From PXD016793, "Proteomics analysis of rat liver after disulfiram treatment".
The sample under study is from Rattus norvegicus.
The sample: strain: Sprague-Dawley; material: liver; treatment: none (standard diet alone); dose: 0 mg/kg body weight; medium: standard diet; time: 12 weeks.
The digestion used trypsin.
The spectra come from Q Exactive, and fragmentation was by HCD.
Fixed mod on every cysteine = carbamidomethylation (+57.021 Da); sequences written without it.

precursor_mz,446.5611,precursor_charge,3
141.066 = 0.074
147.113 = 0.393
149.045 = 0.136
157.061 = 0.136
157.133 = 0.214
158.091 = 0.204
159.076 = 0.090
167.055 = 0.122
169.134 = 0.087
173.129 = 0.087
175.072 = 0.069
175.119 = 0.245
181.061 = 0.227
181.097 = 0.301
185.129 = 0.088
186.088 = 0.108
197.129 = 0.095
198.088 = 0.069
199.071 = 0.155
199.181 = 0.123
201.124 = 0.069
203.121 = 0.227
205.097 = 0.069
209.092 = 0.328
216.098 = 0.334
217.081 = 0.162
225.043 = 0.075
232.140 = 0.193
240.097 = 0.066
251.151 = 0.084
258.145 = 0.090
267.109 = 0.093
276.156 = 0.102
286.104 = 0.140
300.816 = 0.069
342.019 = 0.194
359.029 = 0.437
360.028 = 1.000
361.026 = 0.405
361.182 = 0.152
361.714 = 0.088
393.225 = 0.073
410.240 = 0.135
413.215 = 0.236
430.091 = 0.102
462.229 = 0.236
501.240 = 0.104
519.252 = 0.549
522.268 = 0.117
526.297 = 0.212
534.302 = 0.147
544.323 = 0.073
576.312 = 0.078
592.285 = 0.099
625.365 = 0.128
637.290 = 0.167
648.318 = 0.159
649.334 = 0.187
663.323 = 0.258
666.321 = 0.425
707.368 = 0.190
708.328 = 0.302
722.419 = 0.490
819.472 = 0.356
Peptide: SQSSEPPVIHEK - 99%
Calculated mass: 1336.6623 Da | Mass error: -0.6 ppm | Matched intensity: 25% | Bonds covered: 8 of 11 | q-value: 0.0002 | Source protein: Calpastatin (Cast, P27321) | Taxon: Rattus norvegicus | Precursor neutral mass: 1336.661 Da | Order taken from the database: S1-Q2, S3-E5
Interpreted peaks:
- 147.113: y1
- 198.088: b2-H2O
- 199.071: b2-NH3
- 216.098: b2
- 258.145: y2-H2O
- 276.156: y2
- 286.104: b3-NH3
- 361.714: y6++
- 410.240: y7++
- 413.215: y3
- 526.297: y4
- 544.323: int(PPVIH)
- 576.312: int(PVIHE)
- 625.365: y5
- 722.419: y6
- 819.472: y7